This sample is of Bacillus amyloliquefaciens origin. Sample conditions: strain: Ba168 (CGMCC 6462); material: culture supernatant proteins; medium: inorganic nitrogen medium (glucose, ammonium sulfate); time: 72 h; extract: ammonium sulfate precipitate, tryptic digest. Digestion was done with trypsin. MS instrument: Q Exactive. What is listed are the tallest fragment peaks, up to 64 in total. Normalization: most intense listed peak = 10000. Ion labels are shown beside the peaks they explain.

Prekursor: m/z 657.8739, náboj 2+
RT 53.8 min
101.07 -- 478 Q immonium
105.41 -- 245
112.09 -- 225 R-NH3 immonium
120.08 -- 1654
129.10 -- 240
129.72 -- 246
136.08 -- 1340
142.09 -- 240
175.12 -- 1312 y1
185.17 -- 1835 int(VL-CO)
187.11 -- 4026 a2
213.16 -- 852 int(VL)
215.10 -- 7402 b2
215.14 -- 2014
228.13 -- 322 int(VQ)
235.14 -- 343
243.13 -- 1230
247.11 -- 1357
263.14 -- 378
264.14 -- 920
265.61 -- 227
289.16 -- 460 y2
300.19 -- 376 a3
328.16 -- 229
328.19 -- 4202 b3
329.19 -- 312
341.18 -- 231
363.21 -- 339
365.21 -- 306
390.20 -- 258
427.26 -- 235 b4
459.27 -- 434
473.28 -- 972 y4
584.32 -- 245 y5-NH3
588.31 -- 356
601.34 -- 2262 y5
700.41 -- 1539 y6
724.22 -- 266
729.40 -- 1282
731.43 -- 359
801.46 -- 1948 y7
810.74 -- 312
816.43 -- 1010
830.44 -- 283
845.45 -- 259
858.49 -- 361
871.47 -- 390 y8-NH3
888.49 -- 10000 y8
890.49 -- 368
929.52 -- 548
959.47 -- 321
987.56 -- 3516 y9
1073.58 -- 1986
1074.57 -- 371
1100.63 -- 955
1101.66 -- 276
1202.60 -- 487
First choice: DVLVSTVQALNR (99%)
Mods: none
Chemical formula: C56H99N17O19
Calculated monoisotopic mass: 1313.7303 Da
Precursor error: +2.2 ppm
Intensity explained: 66%
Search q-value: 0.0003
Observed mass: 1313.733 Da
Order not fixed by the main ion series: D1-V2, A9-L10